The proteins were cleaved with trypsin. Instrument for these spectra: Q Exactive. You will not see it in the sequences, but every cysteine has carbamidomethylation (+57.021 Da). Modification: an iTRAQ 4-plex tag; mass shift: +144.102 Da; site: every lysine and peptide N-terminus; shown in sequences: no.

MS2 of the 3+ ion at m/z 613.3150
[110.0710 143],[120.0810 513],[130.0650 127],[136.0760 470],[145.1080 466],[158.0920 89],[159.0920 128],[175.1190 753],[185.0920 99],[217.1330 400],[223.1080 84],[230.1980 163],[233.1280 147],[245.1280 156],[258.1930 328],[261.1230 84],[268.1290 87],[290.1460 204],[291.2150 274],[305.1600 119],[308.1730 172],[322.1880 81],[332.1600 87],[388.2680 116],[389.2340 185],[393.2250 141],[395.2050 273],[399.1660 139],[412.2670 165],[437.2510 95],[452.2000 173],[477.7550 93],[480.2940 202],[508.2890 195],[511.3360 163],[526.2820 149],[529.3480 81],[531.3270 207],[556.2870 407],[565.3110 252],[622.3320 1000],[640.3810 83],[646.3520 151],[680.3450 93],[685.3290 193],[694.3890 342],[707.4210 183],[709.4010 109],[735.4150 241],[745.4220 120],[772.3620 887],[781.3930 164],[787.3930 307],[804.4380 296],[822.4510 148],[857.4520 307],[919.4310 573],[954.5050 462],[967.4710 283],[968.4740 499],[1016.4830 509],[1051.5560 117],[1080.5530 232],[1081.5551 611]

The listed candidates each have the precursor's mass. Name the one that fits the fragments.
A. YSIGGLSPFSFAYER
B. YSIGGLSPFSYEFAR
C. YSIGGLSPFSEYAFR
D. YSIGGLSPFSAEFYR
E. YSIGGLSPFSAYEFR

Chosen: C (YSIGGLSPFSEYAFR). Match counts for b and y ions: 12 for A, 13 for B, 15 for C, 12 for D and 13 for E.

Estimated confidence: very high
Fragment annotation: y1 (175.1190), y2 (322.1880), y3 (393.2250), y4 (556.2870), y5 (685.3290), y6 (772.3620), y7 (919.4310), y8 (1016.4830), b1 (308.1730), b2 (395.2050), b3 (508.2890), b4 (565.3110), b5 (622.3320), b6 (735.4150), b7 (822.4510), y1-NH3 (158.0920), y2-NH3 (305.1600), b7-H2O (804.4380), a3 (480.2940), a6 (707.4210), int(SP) (185.0920), int(PF-CO) (217.1330), int(PF) (245.1280), int(SPF) (332.1600), imm. F (120.0810), imm. Y (136.0760), tag ion (145.1080)